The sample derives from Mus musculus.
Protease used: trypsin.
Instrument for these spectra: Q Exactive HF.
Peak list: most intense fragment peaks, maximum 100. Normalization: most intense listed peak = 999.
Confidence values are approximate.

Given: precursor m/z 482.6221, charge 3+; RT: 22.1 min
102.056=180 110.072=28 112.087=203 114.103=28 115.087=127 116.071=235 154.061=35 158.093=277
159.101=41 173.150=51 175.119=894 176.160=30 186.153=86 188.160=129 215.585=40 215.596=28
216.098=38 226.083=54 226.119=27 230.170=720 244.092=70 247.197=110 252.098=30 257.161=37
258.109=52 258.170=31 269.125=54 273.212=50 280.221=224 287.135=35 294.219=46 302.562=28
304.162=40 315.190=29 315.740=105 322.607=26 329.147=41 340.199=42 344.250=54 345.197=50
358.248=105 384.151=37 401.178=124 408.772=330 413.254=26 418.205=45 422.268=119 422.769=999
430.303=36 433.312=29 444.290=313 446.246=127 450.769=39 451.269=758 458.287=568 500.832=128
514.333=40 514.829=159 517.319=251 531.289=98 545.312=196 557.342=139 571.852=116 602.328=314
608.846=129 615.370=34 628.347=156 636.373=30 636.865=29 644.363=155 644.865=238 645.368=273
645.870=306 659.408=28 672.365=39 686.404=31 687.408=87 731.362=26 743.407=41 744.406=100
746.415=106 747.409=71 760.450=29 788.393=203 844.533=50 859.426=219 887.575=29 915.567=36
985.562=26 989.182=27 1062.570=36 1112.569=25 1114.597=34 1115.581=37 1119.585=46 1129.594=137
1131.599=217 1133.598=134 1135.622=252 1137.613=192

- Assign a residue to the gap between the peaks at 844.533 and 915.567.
  The gap comes to 71.034. The residue that fits is alanine (A), residue mass 71.037.

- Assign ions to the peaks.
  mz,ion
102.056,Imm-E
112.087,Imm-R-NH3
158.093,y1-NH3+
175.119,y1+
230.170,tag ion
258.109,AGE internal
287.135,y2-NH3+
294.219,b1++
304.162,y2+
329.147,AGEA internal
358.248,b3++
401.178,y3-NH3+
418.205,y3+
422.769,b4++
458.287,b5++
514.829,b6++
531.289,y4+
571.852,b7++
602.328,y5+
636.373,b8++
731.362,y6+
788.393,y7+
844.533,b4+
859.426,y8+
887.575,a5+
915.567,b5+

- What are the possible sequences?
  1) (tmt)-K(tmt)AGEALNER [99%]